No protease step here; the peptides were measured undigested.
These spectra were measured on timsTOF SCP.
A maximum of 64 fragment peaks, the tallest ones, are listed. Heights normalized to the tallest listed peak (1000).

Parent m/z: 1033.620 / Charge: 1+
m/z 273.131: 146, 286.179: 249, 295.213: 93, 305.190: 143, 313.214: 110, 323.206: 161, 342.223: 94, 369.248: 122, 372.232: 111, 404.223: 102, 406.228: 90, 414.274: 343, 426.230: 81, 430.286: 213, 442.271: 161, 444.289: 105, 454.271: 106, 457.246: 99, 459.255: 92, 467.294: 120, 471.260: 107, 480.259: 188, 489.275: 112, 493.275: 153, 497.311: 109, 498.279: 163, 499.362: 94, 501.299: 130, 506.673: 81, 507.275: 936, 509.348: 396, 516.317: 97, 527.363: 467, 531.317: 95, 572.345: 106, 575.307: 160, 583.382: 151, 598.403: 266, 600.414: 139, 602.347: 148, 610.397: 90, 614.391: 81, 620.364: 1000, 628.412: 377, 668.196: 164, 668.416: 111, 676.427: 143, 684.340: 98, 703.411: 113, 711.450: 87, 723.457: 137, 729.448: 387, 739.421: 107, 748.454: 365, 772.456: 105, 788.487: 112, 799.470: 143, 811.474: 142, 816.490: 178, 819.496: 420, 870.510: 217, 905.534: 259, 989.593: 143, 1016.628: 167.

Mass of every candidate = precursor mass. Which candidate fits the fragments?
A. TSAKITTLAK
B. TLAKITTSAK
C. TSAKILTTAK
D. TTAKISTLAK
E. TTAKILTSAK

It's B: TLAKITTSAK. Matched b and y ions per candidate: 4 for A, 12 for B, 3 for C, 3 for D and 5 for E.

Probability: 0.99
Fragment matches:
305.190 y_3+
406.228 y_4+
507.275 y_5+
620.364 y_6+
748.454 y_7+
819.496 y_8+
286.179 b_3+
414.274 b_4+
527.363 b_5+
628.412 b_6+
729.448 b_7+
816.490 b_8+
489.275 y_5-H2O+
602.347 y_6-H2O+
509.348 b_5-H2O+
610.397 b_6-H2O+
711.450 b_7-H2O+
799.470 b_8-NH3+
870.510 b_9-NH3+
499.362 a_5+
600.414 a_6+
788.487 a_8+
1016.628 precursor-NH3+
444.289 internal-KITT